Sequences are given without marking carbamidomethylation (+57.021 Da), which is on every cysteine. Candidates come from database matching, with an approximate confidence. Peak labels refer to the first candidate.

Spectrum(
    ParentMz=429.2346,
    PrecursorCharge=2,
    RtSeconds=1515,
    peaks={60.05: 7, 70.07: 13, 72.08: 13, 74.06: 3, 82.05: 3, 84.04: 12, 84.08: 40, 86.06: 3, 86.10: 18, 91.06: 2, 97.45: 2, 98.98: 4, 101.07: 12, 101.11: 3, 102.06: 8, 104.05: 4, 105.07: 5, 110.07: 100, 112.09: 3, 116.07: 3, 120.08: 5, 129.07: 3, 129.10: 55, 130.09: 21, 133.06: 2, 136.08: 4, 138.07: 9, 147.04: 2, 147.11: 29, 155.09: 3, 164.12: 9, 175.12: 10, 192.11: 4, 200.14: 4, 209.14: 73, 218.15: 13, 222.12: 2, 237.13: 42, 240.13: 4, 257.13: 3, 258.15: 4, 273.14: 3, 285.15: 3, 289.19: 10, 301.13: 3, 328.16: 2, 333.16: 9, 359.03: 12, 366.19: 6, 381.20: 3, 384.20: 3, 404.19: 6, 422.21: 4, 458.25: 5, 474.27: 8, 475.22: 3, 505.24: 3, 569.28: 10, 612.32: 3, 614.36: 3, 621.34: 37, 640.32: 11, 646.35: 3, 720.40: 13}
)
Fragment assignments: 147.11 is y1 +K | 218.15 is y2 +A | 289.19 is y3 +A | 474.27 is y5 +GQ | 621.34 is y6 +F | 720.40 is y7 +V | 237.13 is b2 +HV | 384.20 is b3 +F | 569.28 is b5 +GQ | 285.15 is b5(2+) | 640.32 is b6 +A | 129.10 is y1-H2O | 130.09 is y1-NH3 | 200.14 is y2-H2O | 366.19 is b3-H2O | 209.14 is a2 | 257.13 is int(GQA) | 328.16 is int(GQAA) | 333.16 is int(FGQ) | 404.19 is int(FGQA) | 72.08 is Imm-V | 84.04 is Imm-Q-NH3 | 84.08 is Imm-K-NH3 | 101.07 is Imm-Q | 101.11 is Imm-K | 110.07 is Imm-H | 120.08 is Imm-F
Putative IDs:
- HVFGQAAK [99%]
PTMs: none
Chemical formula: C39H60N12O10
Error: -1.0 ppm
Matched intensity: 75%
Bonds covered: 6 of 7
Source protein: Coronin-6 (Coro6, Q920M5)
Residues: 13-20
Organism: Mus musculus
Residues the ladder does not order: G4-Q5

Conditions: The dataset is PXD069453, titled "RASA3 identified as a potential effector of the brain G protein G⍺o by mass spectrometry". Species of origin: Mus musculus. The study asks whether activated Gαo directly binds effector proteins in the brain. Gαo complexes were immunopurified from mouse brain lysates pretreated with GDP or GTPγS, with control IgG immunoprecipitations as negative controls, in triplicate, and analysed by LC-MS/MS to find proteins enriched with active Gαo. The sample: material: whole brain lysate immunoprecipitate; treatment: control IgG IP; extract: gel plug in-gel tryptic digest. Enzyme: trypsin. Data were collected with HCD fragmentation on Q Exactive Plus.